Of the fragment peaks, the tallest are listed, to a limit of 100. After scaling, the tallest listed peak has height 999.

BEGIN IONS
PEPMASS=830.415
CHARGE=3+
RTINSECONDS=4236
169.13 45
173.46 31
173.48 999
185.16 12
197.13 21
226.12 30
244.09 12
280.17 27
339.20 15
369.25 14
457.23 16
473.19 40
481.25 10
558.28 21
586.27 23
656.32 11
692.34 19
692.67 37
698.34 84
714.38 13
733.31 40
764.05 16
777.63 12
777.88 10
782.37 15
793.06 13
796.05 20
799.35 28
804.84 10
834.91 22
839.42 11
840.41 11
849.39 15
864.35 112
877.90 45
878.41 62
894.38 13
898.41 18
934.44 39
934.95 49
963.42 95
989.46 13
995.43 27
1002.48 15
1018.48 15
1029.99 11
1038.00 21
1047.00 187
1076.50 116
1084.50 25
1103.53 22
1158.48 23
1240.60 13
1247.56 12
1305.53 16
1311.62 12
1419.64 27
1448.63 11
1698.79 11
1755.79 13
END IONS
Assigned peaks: 280.17 [b3-H2O] | 656.32 [y11^2+] | 839.42 [y7] | 849.39 [y15^2+] | 877.90 [y16^2+] | 878.41 [y16^2+ iso1] | 934.44 [y17^2+] | 934.95 [y17^2+ iso1] | 989.46 [y18-H2O^2+] | 1002.48 [y8] | 1038.00 [y19-H2O^2+] | 1047.00 [y19^2+] | 1103.53 [y9] | 1240.60 [y10] | 1311.62 [y11]
Suggested sequence: LSPVPQLGPSSDAHTYYSESVVR
Reliability: probable
Elemental formula: C110H169N29O37; Calculated mass: 2488.2234 Da; Explained intensity: 20%; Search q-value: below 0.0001; Residues whose order the peaks leave open: L1-V4, P5-Q6, P9-D12, Y17-R23
Likely co-fragmented peptide: LEDDILVMDDQNNK, 2+, precursor 831.39. Ions: 473.19 [b4] | 586.27 [b5] | 733.31 [y6] | 864.35 [y7] | 963.42 [y8] | 1076.50 [y9] | 1419.64 [y12]

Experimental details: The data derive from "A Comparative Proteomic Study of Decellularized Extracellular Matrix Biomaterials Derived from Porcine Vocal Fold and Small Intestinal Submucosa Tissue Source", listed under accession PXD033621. Sample species: Sus scrofa. The peptides come from proteins digested with trypsin. Data acquired on Orbitrap Fusion.